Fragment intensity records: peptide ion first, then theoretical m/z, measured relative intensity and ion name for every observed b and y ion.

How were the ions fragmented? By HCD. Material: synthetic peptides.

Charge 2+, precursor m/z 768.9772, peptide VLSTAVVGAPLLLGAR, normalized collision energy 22
175.119 <455> y1
213.160 <760> b2
300.192 <453> b3
303.178 <750> y3
416.262 <311> y4
472.277 <2852> b5
533.343 <190> y11^2
571.345 <3838> b6
642.430 <370> y6
662.901 <298> y14^2
670.413 <2910> b7
727.435 <726> b8
739.482 <4128> y7
798.472 <1088> b9
810.520 <2007> y8
867.541 <10000> y9
966.609 <6450> y10
1065.678 <3259> y11
1136.715 <1040> y12
1237.763 <341> y13
1324.795 <529> y14

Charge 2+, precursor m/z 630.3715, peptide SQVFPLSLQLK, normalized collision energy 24
147.113 <169> y1
216.098 <8794> b2
260.197 <167> y2
315.166 <7036> b3
388.255 <216> y3
399.758 <767> y7^2
462.235 <1716> b4
473.292 <474> y8^2
501.340 <207> y4
522.826 <56> y9^2
559.287 <61> b5
586.856 <61> y10^2
588.372 <435> y5
672.372 <57> b6
701.456 <258> y6
759.404 <40> b7
798.508 <10000> y7
872.488 <38> b8
945.577 <5967> y8
1000.546 <53> b9
1044.645 <4194> y9
1113.630 <62> b10

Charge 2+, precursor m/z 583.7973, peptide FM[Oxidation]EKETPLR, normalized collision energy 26
175.119 <2352> y1
295.111 <3726> b2
385.256 <2551> y3
424.154 <2449> b3
436.745 <954> y7^2
486.303 <3608> y4
510.263 <6245> y8^2
615.346 <6538> y5
681.291 <1594> b5
743.441 <4629> y6
782.339 <1045> b6
872.484 <10000> y7
992.476 <1164> b8

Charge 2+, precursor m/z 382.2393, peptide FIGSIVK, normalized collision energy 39
147.113 <8018> y1
246.181 <10000> y2
261.160 <894> b2
318.181 <212> b3
359.265 <931> y3
405.213 <72> b4
446.297 <635> y4
503.319 <3567> y5
616.403 <648> y6

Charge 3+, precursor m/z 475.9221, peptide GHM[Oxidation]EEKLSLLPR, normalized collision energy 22
195.088 <4919> b2
272.172 <1594> y2
342.123 <779> b3
349.732 <1434> y6^2
364.655 <658> b6^2
385.256 <3145> y3
413.779 <658> y7^2
421.197 <5596> b7^2
464.713 <2661> b8^2
471.166 <1923> b4
478.300 <2380> y8^2
498.340 <3806> y4
521.255 <1700> b9^2
542.822 <846> y9^2
577.797 <953> b10^2
585.372 <9893> y5
600.208 <2057> b5
616.339 <10000> y10^2
698.456 <2898> y6
728.303 <2620> b6